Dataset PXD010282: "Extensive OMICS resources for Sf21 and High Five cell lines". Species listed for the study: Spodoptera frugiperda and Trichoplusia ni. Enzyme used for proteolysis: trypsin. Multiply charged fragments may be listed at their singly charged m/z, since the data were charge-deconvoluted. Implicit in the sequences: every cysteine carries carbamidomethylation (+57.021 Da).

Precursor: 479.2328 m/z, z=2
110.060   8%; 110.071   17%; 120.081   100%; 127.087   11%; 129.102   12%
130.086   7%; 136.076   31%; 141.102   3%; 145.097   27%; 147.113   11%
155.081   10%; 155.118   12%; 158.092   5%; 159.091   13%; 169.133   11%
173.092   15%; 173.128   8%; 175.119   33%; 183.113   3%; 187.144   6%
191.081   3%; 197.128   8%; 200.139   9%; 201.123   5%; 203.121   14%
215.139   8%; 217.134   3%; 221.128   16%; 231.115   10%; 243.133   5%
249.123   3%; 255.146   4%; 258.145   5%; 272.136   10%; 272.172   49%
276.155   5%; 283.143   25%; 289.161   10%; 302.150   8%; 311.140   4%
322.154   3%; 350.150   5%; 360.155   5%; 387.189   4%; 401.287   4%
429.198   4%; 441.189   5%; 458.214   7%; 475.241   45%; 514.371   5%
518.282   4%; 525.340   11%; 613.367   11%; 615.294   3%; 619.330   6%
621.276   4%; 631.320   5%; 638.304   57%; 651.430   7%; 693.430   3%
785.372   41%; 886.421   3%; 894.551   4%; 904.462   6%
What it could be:
1. ATFYWNR (0.99)
PTMs: none
Chemical formula: C46H60N12O11
Mass error: +0.6 ppm
Cleavages seen: 6 of 6
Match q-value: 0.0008
Order not shown by the fragments: none
Interpreted peaks:
120.081,immonium F
136.076,immonium Y
145.097,a2
155.081,b2-H2O
158.092,y1-NH3
159.091,immonium W
173.092,b2
175.119,y1
221.128,int. TF-CO
249.123,int. TF
272.136,y2-NH3
289.161,y2
302.150,b3-H2O
311.140,y4-NH3²⁺
322.154,int. YW-CO
350.150,int. YW
458.214,y3-NH3
475.241,y3
621.276,y4-NH3
638.304,y4
785.372,y5
886.421,y6